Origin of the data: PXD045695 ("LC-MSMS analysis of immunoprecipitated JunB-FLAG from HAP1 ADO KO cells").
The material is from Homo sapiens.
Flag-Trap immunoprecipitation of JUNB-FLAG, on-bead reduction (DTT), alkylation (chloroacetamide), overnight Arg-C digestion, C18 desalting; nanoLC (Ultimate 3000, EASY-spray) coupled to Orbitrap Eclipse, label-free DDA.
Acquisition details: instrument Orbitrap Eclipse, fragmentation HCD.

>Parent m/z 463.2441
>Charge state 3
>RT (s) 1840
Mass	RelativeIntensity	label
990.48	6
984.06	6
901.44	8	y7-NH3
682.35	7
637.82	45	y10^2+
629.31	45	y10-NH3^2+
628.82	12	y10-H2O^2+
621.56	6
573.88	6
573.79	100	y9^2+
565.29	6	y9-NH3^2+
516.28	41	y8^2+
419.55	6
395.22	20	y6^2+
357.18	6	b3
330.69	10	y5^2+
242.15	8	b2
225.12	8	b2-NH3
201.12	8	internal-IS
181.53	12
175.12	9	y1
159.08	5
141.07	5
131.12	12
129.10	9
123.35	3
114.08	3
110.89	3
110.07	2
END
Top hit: LQDIEERISER, probability 0.99
Mods: none; Chemical formula: C57H98N18O22; Theoretical neutral mass: 1386.7103 Da; Error: +0.1 ppm; Intensity explained: 78%; Cleavages seen: 6 of 10; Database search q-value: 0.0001; Protein: RNA-binding protein 41 (RBM41, Q96IZ5); Organism: Homo sapiens; Observed mass: 1386.710 Da; Residues the ladder does not order: I4-E5, R7-E10